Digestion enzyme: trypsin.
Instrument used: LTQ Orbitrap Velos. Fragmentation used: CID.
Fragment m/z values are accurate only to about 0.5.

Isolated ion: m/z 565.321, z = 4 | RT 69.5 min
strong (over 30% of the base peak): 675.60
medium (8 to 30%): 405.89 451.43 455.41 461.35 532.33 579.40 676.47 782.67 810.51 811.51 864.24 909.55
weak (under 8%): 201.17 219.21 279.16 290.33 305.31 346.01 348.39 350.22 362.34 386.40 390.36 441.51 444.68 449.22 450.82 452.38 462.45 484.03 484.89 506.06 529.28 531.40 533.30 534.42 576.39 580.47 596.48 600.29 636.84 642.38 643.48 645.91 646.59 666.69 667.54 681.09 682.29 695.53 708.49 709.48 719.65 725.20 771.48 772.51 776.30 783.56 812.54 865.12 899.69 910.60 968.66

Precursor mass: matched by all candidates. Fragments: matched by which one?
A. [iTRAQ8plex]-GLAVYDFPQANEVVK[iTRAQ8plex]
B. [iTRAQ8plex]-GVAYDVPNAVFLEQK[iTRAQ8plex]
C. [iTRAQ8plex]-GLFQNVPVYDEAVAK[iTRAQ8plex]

Option: B; peptide: [iTRAQ8plex]-GVAYDVPNAVFLEQK[iTRAQ8plex]. For the b and y ions, the match counts are 3 for A, 18 for B and 4 for C.

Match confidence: 0.99
Peak annotations: y1 +K[iTRAQ8plex] at 451.43, y2 +Q at 579.40, y2 2+ at 290.33, y3 +E at 708.49, y5 2+ +FL at 484.89, y9 2+ at 675.60, y10 2+ +V at 725.20, y11 2+ +D at 782.67, y12 2+ +Y at 864.24, y13 2+ +A at 899.69, b2 +[iTRAQ8plex]-GV at 461.35, b3 +A at 532.33, b4 +Y at 695.53, b5 +D at 810.51, b5 2+ at 405.89, b6 +V at 909.55, b6 2+ at 455.41, b9 2+ +PNA at 596.48, b10 2+ +V at 645.91, b11 2+ +F at 719.65, y1 M+1 at 452.38, b2 M+1 at 462.45, b3 M+1 at 533.30, y2 M+1 at 580.47, y3 M+1 at 709.48, b5 M+1 at 811.51, b6 M+1 at 910.60